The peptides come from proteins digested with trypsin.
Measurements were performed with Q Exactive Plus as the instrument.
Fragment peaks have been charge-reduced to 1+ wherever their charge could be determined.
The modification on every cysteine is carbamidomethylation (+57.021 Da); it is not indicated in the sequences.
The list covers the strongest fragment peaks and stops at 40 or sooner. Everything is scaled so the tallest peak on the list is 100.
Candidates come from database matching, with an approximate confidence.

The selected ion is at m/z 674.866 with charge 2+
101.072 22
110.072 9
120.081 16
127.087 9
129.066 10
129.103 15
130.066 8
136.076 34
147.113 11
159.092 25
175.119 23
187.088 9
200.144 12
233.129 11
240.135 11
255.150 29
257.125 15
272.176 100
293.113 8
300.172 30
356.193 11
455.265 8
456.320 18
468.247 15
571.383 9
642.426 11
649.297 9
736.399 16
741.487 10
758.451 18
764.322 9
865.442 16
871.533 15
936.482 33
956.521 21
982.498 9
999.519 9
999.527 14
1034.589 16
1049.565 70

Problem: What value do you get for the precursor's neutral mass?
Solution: The expression (m/z − 1.00728) × 2 evaluates to 1347.717 Da.

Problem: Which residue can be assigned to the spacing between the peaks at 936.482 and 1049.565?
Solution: The interval measures 113.083 and matches leucine or isoleucine (L/I), residue mass 113.084.

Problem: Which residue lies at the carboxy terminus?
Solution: Lysine, symbol K.

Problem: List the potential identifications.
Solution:
* WILAEFNQTVK | very high, 99%

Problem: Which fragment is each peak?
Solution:
| m/z | ion |
|---|---|
| 272.176 | a2 |
| 1049.565 | y9 |
| 936.482 | y8 |
| 300.172 | b2 |
| 159.092 | imm. W |
| 101.072 | imm. Q |
| 736.399 | y6 |
| 120.081 | imm. F |
| 865.442 | y7 |
| 129.103 | y1-H2O |
| 147.113 | y1 |

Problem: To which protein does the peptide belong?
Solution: Valine--tRNA ligase (valS, A0AA42UA82), residues 676 to 686 (shared; other genes: 1).

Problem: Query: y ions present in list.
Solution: y1, y6, y7, y8 and y9.

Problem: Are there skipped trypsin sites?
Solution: No site was missed.

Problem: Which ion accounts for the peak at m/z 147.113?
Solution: The signal at m/z 147.113 is annotated y1: the last residue (K), charge 1+.